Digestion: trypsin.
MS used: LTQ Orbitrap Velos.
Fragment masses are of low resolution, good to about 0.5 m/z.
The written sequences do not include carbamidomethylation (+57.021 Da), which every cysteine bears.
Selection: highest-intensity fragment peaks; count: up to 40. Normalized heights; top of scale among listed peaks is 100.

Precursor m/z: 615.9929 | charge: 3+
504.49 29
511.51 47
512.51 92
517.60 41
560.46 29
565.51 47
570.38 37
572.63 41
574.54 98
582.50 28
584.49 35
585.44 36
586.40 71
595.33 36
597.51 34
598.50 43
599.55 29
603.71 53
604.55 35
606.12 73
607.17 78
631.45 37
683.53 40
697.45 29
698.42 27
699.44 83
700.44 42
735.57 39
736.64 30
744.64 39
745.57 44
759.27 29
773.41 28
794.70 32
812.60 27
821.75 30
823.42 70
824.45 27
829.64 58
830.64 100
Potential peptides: not identified
Measured neutral mass: 1844.957 Da